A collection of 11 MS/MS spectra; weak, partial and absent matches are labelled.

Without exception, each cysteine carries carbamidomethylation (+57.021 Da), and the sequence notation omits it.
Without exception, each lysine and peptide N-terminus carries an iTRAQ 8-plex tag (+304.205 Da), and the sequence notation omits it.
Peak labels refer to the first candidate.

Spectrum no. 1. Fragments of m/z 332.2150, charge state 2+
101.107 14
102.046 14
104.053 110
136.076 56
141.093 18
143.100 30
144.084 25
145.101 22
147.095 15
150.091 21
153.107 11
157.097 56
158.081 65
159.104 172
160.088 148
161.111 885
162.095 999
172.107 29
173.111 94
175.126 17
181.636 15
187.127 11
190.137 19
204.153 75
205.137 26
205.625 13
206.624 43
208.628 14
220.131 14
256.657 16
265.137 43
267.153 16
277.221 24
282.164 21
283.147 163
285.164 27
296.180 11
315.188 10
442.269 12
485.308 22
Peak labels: no ion series assigned
Best hit: no confident match

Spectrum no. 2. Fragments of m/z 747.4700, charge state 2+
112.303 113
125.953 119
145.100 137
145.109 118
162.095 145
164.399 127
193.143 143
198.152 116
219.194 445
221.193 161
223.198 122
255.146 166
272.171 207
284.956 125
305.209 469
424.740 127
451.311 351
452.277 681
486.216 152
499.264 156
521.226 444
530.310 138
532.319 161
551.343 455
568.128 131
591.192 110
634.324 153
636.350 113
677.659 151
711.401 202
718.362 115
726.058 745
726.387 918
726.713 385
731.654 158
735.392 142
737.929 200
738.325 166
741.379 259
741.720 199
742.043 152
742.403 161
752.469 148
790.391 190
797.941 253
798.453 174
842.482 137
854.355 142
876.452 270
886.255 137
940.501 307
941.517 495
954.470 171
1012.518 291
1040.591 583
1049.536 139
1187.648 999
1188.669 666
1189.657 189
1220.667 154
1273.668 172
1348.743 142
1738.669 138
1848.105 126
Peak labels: no ion series assigned
Best hit: unidentified

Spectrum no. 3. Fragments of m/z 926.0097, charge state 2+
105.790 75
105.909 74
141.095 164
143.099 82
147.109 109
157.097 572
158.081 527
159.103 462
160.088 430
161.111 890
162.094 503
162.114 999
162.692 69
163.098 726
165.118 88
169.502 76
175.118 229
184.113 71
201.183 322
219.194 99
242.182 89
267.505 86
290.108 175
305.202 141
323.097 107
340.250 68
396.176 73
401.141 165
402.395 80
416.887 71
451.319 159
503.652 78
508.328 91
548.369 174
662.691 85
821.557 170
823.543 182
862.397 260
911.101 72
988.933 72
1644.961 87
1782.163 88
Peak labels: no ion series assigned
Best hit: not identified

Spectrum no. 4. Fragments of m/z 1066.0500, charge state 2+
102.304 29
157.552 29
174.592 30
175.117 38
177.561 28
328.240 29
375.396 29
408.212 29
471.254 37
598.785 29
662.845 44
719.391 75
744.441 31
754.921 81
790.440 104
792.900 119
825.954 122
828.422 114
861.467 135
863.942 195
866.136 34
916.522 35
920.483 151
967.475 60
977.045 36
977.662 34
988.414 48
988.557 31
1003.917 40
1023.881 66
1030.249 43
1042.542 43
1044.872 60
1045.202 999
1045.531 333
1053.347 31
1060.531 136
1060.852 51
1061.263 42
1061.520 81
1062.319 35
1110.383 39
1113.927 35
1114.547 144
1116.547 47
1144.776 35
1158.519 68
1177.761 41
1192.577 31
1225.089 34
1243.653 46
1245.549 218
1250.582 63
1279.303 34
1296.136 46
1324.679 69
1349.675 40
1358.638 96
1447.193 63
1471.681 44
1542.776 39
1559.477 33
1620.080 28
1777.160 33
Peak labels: no ion series assigned
Best hit: no confident match

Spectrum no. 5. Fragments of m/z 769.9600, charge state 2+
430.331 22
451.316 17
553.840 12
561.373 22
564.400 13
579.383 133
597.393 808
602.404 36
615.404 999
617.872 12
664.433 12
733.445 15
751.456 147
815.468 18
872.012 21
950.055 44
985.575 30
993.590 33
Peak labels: no ion series assigned
Best hit: no confident match

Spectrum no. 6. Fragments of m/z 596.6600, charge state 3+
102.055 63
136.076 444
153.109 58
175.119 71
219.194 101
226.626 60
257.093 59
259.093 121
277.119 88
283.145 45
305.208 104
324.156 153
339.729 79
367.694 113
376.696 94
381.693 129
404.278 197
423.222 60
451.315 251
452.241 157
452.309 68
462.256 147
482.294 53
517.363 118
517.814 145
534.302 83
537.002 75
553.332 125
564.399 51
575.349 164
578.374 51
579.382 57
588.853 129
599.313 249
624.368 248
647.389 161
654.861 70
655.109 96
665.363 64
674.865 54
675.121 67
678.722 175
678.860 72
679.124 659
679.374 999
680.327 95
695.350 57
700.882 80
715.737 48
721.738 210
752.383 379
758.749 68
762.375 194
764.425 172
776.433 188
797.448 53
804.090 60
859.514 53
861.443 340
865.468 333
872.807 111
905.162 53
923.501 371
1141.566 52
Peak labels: E immonium at 102.055; y1 at 175.119; y7^2+ at 462.256; y4 at 534.302; y5 at 647.389; b4 at 752.383; y6 at 776.433; b5 at 865.468; y7 at 923.501; b7 at 1141.566
Best hit: FQDGIFEIM(+15.99)IVR
Confidence: high, 85%

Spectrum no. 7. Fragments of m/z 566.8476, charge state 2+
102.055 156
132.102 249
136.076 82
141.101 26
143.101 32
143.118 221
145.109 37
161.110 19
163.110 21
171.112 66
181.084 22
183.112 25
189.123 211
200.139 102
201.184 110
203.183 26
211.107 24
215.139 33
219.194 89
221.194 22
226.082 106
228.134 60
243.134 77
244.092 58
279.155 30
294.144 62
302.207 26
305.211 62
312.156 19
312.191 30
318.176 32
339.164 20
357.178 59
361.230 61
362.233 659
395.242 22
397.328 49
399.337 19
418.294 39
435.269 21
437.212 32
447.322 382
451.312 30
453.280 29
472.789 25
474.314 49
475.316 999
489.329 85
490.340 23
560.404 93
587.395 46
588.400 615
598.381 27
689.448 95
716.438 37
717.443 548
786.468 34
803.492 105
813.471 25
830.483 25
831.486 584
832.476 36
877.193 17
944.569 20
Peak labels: E immonium at 102.055; y1 at 132.102; y2-18 at 171.112; y2 at 189.123; int(NL-28) at 200.139; int(LE-28) at 215.139; int(EN-18) at 226.082; int(NL) at 228.134; int(LE) at 243.134; int(EN) at 244.092; y3 at 302.207; cleaved tag at 305.211; int(LEN-18) at 339.164; int(LEN) at 357.178; b1 at 362.233; a2 at 447.322; b2 at 475.316; a3 at 560.404; b3 at 588.400; a4 at 689.448; b4 at 717.443; a5 at 803.492; b5-18 at 813.471; b5 at 831.486; b6 at 944.569
Best hit: GILENLGL
Confidence: high, 90%

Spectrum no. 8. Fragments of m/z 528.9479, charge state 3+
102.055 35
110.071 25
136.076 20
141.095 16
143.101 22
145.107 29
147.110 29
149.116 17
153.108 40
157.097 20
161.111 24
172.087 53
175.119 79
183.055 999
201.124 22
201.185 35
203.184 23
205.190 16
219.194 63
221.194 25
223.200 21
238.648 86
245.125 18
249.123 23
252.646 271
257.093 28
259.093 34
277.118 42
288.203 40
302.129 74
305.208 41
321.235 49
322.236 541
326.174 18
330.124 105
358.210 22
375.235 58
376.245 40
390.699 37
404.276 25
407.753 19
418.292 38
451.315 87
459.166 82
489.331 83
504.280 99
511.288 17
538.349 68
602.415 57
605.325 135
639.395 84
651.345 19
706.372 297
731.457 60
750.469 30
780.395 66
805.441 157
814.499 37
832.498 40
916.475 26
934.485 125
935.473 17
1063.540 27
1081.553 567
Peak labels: E immonium at 102.055; y1 at 175.119; y4^2+ at 252.646; y5^2+ at 326.174; y3-17 at 358.210; y3 at 375.235; y6^2+ at 390.699; b1 at 404.276; y4 at 504.280; y5 at 651.345; y6 at 780.395; b5 at 805.441; b6-18 at 916.475; b6 at 934.485; b7-18 at 1063.540; b7 at 1081.553
Best hit: VVACAEFEVTR
Confidence: low, 45%

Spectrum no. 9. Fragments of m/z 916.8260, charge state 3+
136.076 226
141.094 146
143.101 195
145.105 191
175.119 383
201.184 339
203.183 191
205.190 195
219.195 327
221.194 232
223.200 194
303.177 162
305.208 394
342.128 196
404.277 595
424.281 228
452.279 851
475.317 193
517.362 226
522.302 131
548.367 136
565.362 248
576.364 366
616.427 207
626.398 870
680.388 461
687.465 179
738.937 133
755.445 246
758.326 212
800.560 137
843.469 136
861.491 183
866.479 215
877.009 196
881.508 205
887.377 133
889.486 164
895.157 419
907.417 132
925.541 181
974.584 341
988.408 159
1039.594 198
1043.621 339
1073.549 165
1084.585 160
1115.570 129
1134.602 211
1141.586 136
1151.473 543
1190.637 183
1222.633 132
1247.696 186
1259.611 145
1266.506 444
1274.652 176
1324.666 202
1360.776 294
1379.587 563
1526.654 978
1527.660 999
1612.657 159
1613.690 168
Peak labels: y1 at 175.119; y2 at 303.177; b1 at 404.277; b2 at 475.317; a3 at 548.367; b3 at 576.364; y5 at 626.398; y6 at 755.445; b6 at 861.491; y8 at 925.541; b7 at 974.584; y9 at 1039.594; b8 at 1134.602; b9 at 1247.696; b10 at 1360.776
Best hit: VATPSTLCLIDSM(+15.99)NGLEPLLQR
Confidence: very high, 99%

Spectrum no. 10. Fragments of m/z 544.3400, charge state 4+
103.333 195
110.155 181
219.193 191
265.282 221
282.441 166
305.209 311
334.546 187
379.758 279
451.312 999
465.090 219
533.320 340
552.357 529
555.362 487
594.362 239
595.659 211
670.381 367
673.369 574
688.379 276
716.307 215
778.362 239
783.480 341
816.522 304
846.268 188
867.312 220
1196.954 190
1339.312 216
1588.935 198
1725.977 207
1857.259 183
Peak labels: no ion series assigned
Best hit: not identified

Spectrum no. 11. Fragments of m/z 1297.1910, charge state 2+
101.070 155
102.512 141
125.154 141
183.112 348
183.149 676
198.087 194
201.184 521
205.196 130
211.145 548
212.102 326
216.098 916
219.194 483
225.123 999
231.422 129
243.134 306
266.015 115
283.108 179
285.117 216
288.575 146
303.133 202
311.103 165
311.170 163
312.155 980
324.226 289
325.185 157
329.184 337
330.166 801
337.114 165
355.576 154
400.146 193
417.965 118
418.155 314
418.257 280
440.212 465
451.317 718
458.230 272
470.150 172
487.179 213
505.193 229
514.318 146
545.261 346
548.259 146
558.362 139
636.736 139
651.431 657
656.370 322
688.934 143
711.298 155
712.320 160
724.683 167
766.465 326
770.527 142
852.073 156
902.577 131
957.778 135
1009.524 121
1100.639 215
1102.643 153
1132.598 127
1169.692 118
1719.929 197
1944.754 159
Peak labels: no ion series assigned
Best hit: no confident match

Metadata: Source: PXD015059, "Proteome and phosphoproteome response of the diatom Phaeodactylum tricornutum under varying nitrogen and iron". Sample: Phaeodactylum tricornutum. Digestion of the proteins employed trypsin. Data acquired on LTQ Orbitrap Velos.